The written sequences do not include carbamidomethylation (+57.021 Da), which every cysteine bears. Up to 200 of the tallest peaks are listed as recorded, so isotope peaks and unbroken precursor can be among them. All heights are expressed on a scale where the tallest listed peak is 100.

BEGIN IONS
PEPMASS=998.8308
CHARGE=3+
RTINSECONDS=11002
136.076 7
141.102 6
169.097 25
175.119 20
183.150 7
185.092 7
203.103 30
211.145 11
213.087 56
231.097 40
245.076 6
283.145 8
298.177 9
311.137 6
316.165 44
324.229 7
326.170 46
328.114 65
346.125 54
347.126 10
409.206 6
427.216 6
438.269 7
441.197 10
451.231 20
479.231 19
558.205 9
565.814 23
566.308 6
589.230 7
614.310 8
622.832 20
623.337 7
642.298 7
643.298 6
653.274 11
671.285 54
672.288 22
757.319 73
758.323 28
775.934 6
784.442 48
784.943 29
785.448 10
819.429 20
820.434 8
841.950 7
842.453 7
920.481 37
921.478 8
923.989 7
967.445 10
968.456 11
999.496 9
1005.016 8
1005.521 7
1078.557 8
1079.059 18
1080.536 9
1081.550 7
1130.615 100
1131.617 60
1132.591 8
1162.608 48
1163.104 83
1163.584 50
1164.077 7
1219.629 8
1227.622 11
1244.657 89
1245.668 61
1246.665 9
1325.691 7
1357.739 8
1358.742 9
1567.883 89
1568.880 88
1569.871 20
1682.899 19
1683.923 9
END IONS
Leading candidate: TEDPDLPAFYYDPLINPITSTNKVDR
P(correct): 99%
Molecular formula: C135H204N32O45
Theoretical neutral mass: 2993.4658 Da
Share of listed intensity explained: 89%
Backbone bonds with an ion: 14 of 25
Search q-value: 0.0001
Order not fixed by the main ion series: T1-E2, P4-D5, P7-A8, P13-L14, P17-I18, S20-D25
Interpreted peaks: 136.076 = immonium Y; 141.102 = internal PA-CO; 169.097 = internal PA; 175.119 = y1; 183.150 = internal LP-CO; 203.103 = a2; 211.145 = internal LP; 213.087 = b2-H2O; 231.097 = b2; 245.076 = internal ED; 283.145 = internal FY-CO; 311.137 = internal FY; 316.165 = internal PAF; 324.229 = internal PLI; 326.170 = internal PDL; 328.114 = b3-H2O; 346.125 = b3; 347.126 = b3 M+1; 438.269 = internal PLIN; 441.197 = internal DPDL; 479.231 = internal PAFY; 558.205 = b5; 565.814 = y10++; 589.230 = internal FYYD; 614.310 = y11-NH3++; 622.832 = y11++; 623.337 = y11++ M+1; 653.274 = b6-H2O; 671.285 = b6; 672.288 = b6 M+1; 757.319 = internal PAFYYD; 758.323 = internal PAFYYD M+1; 775.934 = y14-NH3++; 784.442 = y14++; 784.943 = y14++ M+1; 785.448 = y14++ M+2; 819.429 = y7; 820.434 = y7 M+1; 841.950 = y15++; 842.453 = y15++ M+1; 920.481 = y8; 921.478 = y8 M+1; 1005.016 = y17++; 1005.521 = y17++ M+1; 1078.557 = y18++; 1079.059 = y18++ M+1; 1130.615 = y10; 1131.617 = y10 M+1; 1162.608 = y20++; 1163.104 = y20++ M+1; 1227.622 = y11-NH3; 1244.657 = y11; 1245.668 = y11 M+1; 1246.665 = y11 M+2; 1357.739 = y12; 1358.742 = y12 M+1; 1567.883 = y14; 1568.880 = y14 M+1; 1569.871 = y14 M+2; 1682.899 = y15

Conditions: The protein sample was treated with trypsin for digestion. Which instrument? Q Exactive.